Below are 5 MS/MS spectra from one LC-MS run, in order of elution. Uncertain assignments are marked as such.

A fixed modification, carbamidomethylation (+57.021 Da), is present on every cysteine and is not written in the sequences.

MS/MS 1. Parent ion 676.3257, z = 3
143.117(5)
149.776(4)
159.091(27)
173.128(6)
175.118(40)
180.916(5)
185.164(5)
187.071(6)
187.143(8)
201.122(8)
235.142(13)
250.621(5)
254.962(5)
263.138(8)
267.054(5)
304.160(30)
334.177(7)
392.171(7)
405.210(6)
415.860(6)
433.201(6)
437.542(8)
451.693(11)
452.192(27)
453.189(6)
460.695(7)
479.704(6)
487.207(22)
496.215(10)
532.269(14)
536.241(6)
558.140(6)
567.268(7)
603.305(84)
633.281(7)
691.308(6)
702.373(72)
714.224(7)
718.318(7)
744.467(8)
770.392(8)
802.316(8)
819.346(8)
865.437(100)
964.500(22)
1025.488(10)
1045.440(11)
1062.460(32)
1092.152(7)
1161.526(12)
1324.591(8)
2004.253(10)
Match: QGHFYGETAAVYVAVEER picked at isotope +1 (confidence 0.90)
Neutral mass: 2025.955 Da (M+1 peak)
Residues whose order the peaks leave open: Q1-Y5, G6-E7
Labelled peaks: [(175.118, "y1"), (187.071, "int GE"), (235.142, "int VY-CO"), (263.138, "int VY"), (304.160, "y2"), (405.210, "int AAVY"), (433.201, "y3"), (451.693, "b8-H2O(2+)"), (452.192, "b8-H2O(2+) isotope"), (453.189, "b4-NH3"), (460.695, "b8(2+)"), (487.207, "b9-H2O(2+)"), (496.215, "b9(2+)"), (532.269, "y4"), (603.305, "y5"), (633.281, "b5"), (702.373, "y6"), (802.316, "b7-NH3"), (819.346, "b7"), (865.437, "y7"), (964.500, "y8"), (1045.440, "b10-NH3"), (1062.460, "b10"), (1161.526, "b11"), (1324.591, "b12")]

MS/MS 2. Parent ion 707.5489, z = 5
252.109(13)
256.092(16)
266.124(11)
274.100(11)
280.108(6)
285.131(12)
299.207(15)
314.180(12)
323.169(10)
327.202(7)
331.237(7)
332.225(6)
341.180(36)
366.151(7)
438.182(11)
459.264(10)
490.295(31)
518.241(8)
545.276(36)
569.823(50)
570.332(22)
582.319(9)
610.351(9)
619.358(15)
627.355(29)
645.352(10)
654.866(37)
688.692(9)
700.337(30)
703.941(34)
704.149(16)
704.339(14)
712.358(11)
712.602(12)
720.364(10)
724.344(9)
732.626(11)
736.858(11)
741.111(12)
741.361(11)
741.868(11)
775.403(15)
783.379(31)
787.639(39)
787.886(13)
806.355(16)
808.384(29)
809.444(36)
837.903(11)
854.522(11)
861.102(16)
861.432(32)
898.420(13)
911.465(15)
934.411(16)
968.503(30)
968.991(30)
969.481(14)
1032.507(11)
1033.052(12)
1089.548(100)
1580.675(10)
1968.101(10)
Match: EGSIWNHQPCFLKDWEMHVHFKVHGTGKK picked at isotope +1 (confidence 0.90)
Neutral mass: 3532.708 Da (M+1 peak)
Residues whose order the peaks leave open: E1-S3, I4-Q8, P9-C10, F11-L12, D14-H18, H20-F21, K22-V23, G25-T26, G27-K29
Labelled peaks: [(256.092, "b3-H2O"), (274.100, "b3"), (314.180, "y6(2+)"), (332.225, "y3"), (490.295, "y5"), (518.241, "int PCFL"), (569.823, "y10(2+)"), (610.351, "y11-H2O(2+)"), (619.358, "y11(2+)"), (627.355, "y6"), (688.692, "y17(3+)"), (703.941, "parent-NH3(5+)"), (775.403, "y19(3+)"), (806.355, "b7-H2O"), (854.522, "y8"), (861.102, "y21(3+)"), (861.432, "y21(3+) isotope"), (934.411, "b8-H2O"), (968.503, "y16(2+)"), (1032.507, "y17(2+)")]

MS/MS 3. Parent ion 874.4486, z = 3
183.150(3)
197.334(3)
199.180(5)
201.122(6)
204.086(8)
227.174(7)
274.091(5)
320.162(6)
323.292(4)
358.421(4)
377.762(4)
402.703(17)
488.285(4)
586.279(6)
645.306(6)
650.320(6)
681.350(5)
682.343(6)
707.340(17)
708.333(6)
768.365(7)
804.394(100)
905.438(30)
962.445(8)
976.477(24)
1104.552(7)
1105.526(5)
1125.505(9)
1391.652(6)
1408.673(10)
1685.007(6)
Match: VDGNSLIVGYVIGTQQ(deam)ATPGPAYSGR (confidence 0.35); else VDGNSLIVGYVIGTQQATPGPAYSGR picked at isotope +1 (confidence 0.35); else VDGNSLIVGYVIGTQ(deam)QATPGPAYSGR (confidence 0.15)
Neutral mass: 2620.324 Da
Labelled peaks (top candidate): [(199.180, "int LI-CO"), (201.122, "int SL"), (227.174, "int LI"), (402.703, "y8(2+)"), (586.279, "b6"), (650.320, "y6"), (681.350, "b7-H2O"), (682.343, "b7-NH3"), (707.340, "y7"), (804.394, "y8"), (905.438, "y9"), (976.477, "y10"), (1105.526, "y11"), (1391.652, "y14")]

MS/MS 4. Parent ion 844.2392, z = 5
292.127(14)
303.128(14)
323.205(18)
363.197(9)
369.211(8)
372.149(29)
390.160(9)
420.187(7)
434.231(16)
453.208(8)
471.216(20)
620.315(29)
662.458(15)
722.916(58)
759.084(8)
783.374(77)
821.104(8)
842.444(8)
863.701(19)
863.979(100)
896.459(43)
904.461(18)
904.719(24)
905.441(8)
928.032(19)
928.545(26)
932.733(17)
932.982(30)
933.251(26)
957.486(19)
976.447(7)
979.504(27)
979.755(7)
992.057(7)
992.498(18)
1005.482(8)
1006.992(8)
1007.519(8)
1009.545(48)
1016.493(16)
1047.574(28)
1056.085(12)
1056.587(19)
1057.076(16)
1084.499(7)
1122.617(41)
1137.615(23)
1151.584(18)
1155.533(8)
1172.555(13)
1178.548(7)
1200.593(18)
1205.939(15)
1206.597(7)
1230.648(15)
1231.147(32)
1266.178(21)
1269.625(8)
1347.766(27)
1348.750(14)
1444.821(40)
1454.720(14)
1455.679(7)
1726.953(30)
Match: SSQSVLYSSNNKNYLAWYQQKPGQPPKLLIYWASTR picked at isotope +1 (confidence 0.85)
Neutral mass: 4216.160 Da (M+1 peak)
Residues whose order the peaks leave open: S1-Q3, V5-L15, P22-Q24, P26-K27, S34-R36
Labelled peaks: [(292.127, "int YQ"), (303.128, "b3"), (323.205, "int PPK"), (363.197, "y3"), (372.149, "b4-H2O"), (390.160, "b4"), (420.187, "int YQQ"), (434.231, "y4"), (471.216, "b5-H2O"), (620.315, "y5"), (662.458, "int PPKLLI"), (722.916, "y12(2+)"), (783.374, "y6"), (863.979, "y15(2+)"), (896.459, "y7"), (928.032, "y16(2+)"), (992.057, "y17(2+)"), (1009.545, "y8"), (1047.574, "y18-NH3(2+)"), (1056.085, "y18(2+)"), (1056.587, "y18(2+) isotope"), (1122.617, "y9"), (1137.615, "y19(2+)"), (1172.555, "b20-H2O(2+)"), (1230.648, "y20(2+)"), (1231.147, "y20(2+) isotope"), (1266.178, "y21(2+)"), (1347.766, "y11"), (1444.821, "y12"), (1726.953, "y15")]

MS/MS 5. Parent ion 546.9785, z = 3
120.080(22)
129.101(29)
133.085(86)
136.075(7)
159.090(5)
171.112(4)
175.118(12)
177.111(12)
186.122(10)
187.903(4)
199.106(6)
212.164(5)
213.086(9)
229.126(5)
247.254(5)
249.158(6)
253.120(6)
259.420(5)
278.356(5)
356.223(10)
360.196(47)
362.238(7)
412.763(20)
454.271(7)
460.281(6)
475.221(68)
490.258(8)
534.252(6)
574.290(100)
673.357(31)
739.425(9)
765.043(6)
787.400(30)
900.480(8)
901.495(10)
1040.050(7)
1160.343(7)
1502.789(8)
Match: TPDLKALLNVVDNAR (confidence 0.99)
Neutral mass: 1637.914 Da
Residues whose order the peaks leave open: T1-P2, D3-L7, N13-A14
Labelled peaks: [(171.112, "a2"), (175.118, "y1"), (199.106, "b2"), (213.086, "int PD"), (229.126, "y2-NH3"), (360.196, "y3"), (475.221, "y4"), (574.290, "y5"), (673.357, "y6"), (739.425, "b7"), (787.400, "y7"), (900.480, "y8")]

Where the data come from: In terms of species, the sample is from Homo sapiens. Sample details: material: urine; method: MStern blot, Q Exactive, 75 min gradient, DDA. Peptides were produced with trypsin as the protease. The fragmentation method was HCD.